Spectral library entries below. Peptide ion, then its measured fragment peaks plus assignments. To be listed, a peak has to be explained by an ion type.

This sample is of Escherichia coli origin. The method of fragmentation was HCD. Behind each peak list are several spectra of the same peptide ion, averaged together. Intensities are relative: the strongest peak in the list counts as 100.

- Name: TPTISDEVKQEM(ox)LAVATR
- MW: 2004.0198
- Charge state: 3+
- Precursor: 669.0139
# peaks
#1 101.071,23 "Imm-Q"
#2 175.119,35 "y1"
#3 199.108,67 "b2"
#4 242.150,50 "int. AVA"
#5 282.145,21 "b3-18"
#6 300.157,21 "b3"
#7 332.108,18 "int. SDE"
#8 347.205,26 "y3"
#9 446.271,20 "y4"
#10 517.312,34 "y5"
#11 581.815,19 "y10^2"
#12 582.310,20 "y10^2 13C"
#13 630.395,20 "y6"
#14 635.332,32 "y17^3"
#15 635.667,43 "y17^3 13C"
#16 663.008,17 "parent-18^3"
#17 663.339,23 "parent-17^3"
#18 753.377,19 "y13^2"
#19 764.903,33 "y14-64^2"
#20 777.429,16 "y7"
#21 796.902,100 "y14^2"
#22 821.441,16 "y15-64^2"
#23 853.447,39 "y15^2"
#24 871.967,20 "y16-64^2"
#25 903.969,44 "y16^2"
#26 906.471,22 "y8"
#27 970.522,17 "y9-64"
#28 1034.522,21 "y9"
Certainty: 99%

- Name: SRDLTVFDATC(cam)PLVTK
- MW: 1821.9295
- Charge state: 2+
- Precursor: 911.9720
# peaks
#1 129.102,100 "y1-18"
#2 130.086,19 "y1-17"
#3 133.043,15 "Imm-C(cam)"
#4 147.113,37 "y1"
#5 183.150,28 "int. PL-28"
#6 185.164,9 "int. LV-28"
#7 211.144,29 "int. PL"
#8 213.160,6 "int. LV"
#9 215.139,6 "int. LT"
#10 229.118,12 "int. DL"
#11 230.150,15 "y2-18"
#12 248.161,79 "y2"
#13 310.212,15 "int. PLV"
#14 347.230,30 "y3"
#15 359.167,10 "b3"
#16 371.175,11 "int. C(cam)PL"
#17 503.255,8 "b9^2"
#18 544.773,16 "b10-18^2"
#19 553.778,7 "b10^2"
#20 557.366,45 "y5"
#21 573.298,9 "b5"
#22 624.787,18 "b11-18^2"
#23 672.367,22 "b6"
#24 682.320,10 "b12^2"
#25 717.395,11 "y6"
#26 738.860,9 "b13^2"
#27 819.435,18 "b7"
#28 889.477,23 "y8"
#29 890.469,10 "y8 13C"
#30 902.965,33 "parent-18^2"
#31 934.465,58 "b8"
#32 1088.537,16 "b10-18"
#33 1106.547,31 "b10"
#34 1151.571,13 "y10"
#35 1238.580,14 "a11"
#36 1250.642,10 "y11"
#37 1266.580,75 "b11"
#38 1448.722,15 "a13"
#39 1476.715,36 "b13"
#40 1547.782,25 "a14"
#41 1575.786,41 "b14"
Certainty: 99%